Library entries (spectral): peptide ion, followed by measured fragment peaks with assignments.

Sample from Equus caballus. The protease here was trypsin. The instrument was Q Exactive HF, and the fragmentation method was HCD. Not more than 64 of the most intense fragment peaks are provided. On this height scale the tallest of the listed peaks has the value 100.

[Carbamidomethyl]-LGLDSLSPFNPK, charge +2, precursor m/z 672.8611
mz[101.071]=10
mz[102.055]=10
mz[110.071]=17
mz[120.081]=63 = imm. F
mz[129.102]=40 = y1-H2O
mz[130.086]=8 = y1-NH3
mz[136.075]=38
mz[143.118]=100 = a1
mz[144.077]=11
mz[147.113]=19 = y1
mz[157.133]=10
mz[158.092]=10
mz[159.076]=15
mz[159.092]=12
mz[167.093]=11
mz[175.119]=27
mz[177.102]=7
mz[183.113]=11
mz[183.150]=9
mz[185.165]=8
mz[187.071]=8
mz[199.181]=13
mz[200.140]=18 = a2
mz[201.123]=12
mz[204.135]=15
mz[211.108]=9
mz[215.139]=11
mz[217.134]=8
mz[219.149]=9
mz[228.134]=49 = b2
mz[229.119]=10
mz[244.166]=24 = y2
mz[249.159]=8
mz[257.161]=24
mz[258.145]=13
mz[285.156]=18
mz[286.138]=20 = int(GLD)
mz[300.156]=9
mz[341.219]=7 = b3
mz[358.209]=11 = y3
mz[359.170]=14 = int(PFN)
mz[456.244]=8 = b4
mz[601.305]=10
mz[602.327]=25 = y5
mz[613.331]=12
mz[654.316]=15
mz[655.370]=12
mz[670.352]=13
mz[689.364]=22 = y6
mz[690.358]=8
mz[754.441]=8
mz[757.406]=10
mz[780.425]=16
mz[817.386]=14
mz[833.418]=7
mz[886.509]=9
mz[889.473]=11 = y8
mz[893.506]=17
mz[930.468]=8
mz[1004.503]=16 = y9
mz[1011.546]=9
mz[1059.561]=8
mz[1117.591]=14 = y10
mz[1174.597]=18 = y11
Probability: 85%